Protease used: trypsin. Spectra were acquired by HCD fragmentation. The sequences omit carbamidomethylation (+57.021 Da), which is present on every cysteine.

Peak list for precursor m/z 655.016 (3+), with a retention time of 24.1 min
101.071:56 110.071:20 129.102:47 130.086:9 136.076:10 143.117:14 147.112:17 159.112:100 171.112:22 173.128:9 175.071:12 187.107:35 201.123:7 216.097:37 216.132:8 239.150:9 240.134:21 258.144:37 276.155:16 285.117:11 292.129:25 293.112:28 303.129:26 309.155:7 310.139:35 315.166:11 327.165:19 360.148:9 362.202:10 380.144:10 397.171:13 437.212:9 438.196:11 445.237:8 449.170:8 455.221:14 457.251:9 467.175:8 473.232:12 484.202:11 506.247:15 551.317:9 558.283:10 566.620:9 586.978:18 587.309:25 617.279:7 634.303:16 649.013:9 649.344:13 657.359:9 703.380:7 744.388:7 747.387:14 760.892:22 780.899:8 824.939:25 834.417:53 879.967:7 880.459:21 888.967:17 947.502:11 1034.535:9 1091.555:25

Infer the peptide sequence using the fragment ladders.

The 3+ precursor at m/z 655.016 corresponds to a neutral mass of 1962.026 Da.

The y ions, taken from the C-terminus, build up from water plus a proton (19.018):
y1 147.112: +128.094 = K
y2 276.155: +129.043 = E
y4 506.247: +230.092 = a gap consistent with E + T, or M + V
y5 634.303: +128.056 = Q
y6 747.387: +113.084 = L/I
y7 834.417: +87.030 = S
y8 947.502: +113.085 = L/I
y9 1034.535: +87.033 = S
y10 1091.555: +57.020 = G
The gap from the last y ion to the whole peptide (MH+) is 871.48, which corresponds to a gap of unknown composition

From a start of one proton (1.007), the b ions read from the N-terminal end:
b2 187.107: +186.100 = a gap consistent with S + V
b3 315.166: +128.059 = Q
b5 558.283: +243.117 = a gap consistent with D + K, or G + W, or R + S
b6 657.359: +99.076 = V
b7 744.388: +87.029 = S

b 744.388 plus y 1091.555 differs from the neutral mass plus two protons by 128.10 = K

These steps get as far as [gap 186.100]Q[gap 243.117]VSKGSLSLQ[gap 230.092]EK, leaving the gaps open. I and L are not distinguished.

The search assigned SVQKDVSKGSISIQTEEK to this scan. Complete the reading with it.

- SV: calculated 186.100, observed 186.100
- KD: calculated 243.122, observed 243.117
- TE: calculated 230.090, observed 230.092
The whole peptide comes to 1962.027 Da, against 1962.026 measured.

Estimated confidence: very strong, 99%
Assignments: {"imm Q": 101.071, "y1-H2O": 129.102, "y1-NH3": 130.086, "y1": 147.112, "a2": 159.112, "int. SI-CO": 173.128, "b2": 187.107, "int. SI": 201.123, "int. SK": 216.132, "y2-H2O": 258.144, "y2": 276.155, "b3": 315.166, "y4": 506.247, "b5": 558.283, "y5-NH3": 617.279, "y5": 634.303, "precursor-H2O^3": 649.013, "precursor-NH3^3": 649.344, "b6": 657.359, "y13^2": 703.380, "b7": 744.388, "y6": 747.387, "y14^2": 760.892, "y15^2": 824.939, "y7": 834.417, "y16-H2O^2": 879.967, "y16-NH3^2": 880.459, "y16^2": 888.967, "y8": 947.502, "y9": 1034.535, "y10": 1091.555}